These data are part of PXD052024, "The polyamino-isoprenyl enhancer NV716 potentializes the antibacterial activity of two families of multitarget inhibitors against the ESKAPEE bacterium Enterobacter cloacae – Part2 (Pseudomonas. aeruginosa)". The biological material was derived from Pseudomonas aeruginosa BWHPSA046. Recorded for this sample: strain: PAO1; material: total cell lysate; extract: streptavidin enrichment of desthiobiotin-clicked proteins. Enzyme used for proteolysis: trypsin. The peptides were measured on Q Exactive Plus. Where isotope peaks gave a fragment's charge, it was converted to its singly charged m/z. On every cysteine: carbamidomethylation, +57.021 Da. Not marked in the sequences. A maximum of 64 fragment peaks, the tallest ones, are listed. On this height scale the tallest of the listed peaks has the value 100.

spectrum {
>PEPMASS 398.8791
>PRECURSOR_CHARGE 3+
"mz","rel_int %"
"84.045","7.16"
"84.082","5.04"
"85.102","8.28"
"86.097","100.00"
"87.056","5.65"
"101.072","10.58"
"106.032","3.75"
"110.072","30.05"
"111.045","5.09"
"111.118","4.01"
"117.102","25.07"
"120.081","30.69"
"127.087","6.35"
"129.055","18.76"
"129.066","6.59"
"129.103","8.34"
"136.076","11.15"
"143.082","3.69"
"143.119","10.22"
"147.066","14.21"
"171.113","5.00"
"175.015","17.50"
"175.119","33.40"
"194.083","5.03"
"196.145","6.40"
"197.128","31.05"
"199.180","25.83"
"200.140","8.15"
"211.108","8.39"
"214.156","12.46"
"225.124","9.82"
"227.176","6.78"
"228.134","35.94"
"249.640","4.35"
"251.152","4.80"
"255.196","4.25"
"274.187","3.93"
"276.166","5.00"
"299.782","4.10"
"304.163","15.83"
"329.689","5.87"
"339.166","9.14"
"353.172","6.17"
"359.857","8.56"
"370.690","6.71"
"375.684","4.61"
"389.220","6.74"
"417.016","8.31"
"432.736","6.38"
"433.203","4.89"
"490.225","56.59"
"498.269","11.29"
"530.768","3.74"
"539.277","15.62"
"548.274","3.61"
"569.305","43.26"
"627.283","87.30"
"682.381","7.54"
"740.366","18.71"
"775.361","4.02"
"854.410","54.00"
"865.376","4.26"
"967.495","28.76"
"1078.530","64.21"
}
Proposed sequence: VQINLHGEER
Reliability: 0.99
Alternatives: none close
Calculated mass: 1193.6153 Da
Explained intensity: 58%
Cleavages seen: 9 of 9
From protein: Cyclic-di-GMP receptor FimW (fimW, Q9HUK7)
Residues: 544-553
Taxon: Pseudomonas aeruginosa
Neutral mass: 1193.615 Da
Order not shown by the fragments: none
Marked peaks: 175.119: y(1) | 304.163: y(2) | 433.203: y(3) | 490.225: y(4) | 627.283: y(5) | 740.366: y(6) | 370.690: y(6)²⁺ | 854.410: y(7) | 967.495: y(8) | 548.274: y(9)²⁺ | 228.134: b(2) | 1078.530: y(9)-NH3 | 539.277: y(9)-H2O²⁺ | 211.108: b(2)-NH3 | 200.140: a(2) | 251.152: int(LH) | 84.045: imm E-H2O | 86.097: imm L/I | 87.056: imm N | 101.072: imm Q | 110.072: imm H